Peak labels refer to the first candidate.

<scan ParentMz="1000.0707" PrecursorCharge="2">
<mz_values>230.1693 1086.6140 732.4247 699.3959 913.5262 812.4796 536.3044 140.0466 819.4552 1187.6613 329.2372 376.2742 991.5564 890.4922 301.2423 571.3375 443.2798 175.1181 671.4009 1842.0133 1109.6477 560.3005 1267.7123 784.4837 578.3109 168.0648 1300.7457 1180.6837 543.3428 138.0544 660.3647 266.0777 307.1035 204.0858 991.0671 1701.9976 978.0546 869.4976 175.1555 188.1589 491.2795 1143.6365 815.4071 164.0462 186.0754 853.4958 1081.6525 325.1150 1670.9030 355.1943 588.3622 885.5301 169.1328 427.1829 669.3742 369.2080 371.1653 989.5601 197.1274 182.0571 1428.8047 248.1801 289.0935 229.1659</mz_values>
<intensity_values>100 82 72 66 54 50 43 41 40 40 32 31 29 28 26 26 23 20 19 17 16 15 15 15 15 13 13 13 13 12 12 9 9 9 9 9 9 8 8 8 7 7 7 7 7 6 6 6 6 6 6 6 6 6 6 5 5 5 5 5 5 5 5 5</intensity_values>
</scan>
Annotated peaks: 376.2742: y1+; 536.3044: y2+; 732.4247: y4+; 819.4552: y5+; 890.4922: y6+; 989.5601: y7+; 1086.6140: y8+; 1187.6613: y9+; 1300.7457: y10+; 1428.8047: y11+; 1670.9030: y13+; 329.2372: b1+; 443.2798: b2+; 571.3375: b3+; 699.3959: b4+; 812.4796: b5+; 913.5262: b6+; 1109.6477: b8+; 1180.6837: b9+; 1267.7123: b10+; 301.2423: a1+; 543.3428: a3+; 671.4009: a4+; 784.4837: a5+; 885.5301: a6+; 1081.6525: a8+; 991.0671: prec-H2O++; 991.5564: prec-NH3++; 169.1328: int PV-CO; 197.1274: int PV; 355.1943: int PVAS; 371.1653: int NQQ; 230.1693: intact tag
Candidates, best first:
1. [TMT6plex]-VNQQITPVASPVC[Carbamidomethyl]K[TMT6plex] | 99%
Formula: C82[13C]8H153N21[15N]2O25S
Calculated mass: 1998.1338 Da
Precursor mass error: -3.5 ppm
Share of listed intensity explained: 75%
Cleavages seen: 12 of 13
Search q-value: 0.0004
From protein: Uncharacterized protein (NEMVEDRAFT_v1g238806, A7RJU4)
Position in protein: 43-56
Residues the ladder does not order: P11-V12

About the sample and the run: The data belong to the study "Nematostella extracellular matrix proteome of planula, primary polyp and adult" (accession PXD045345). Species: Nematostella vectensis. Recorded for this sample: material: decellularized mesoglea (extracellular matrix). The protein sample was treated with trypsin for digestion. MS instrument: Q Exactive.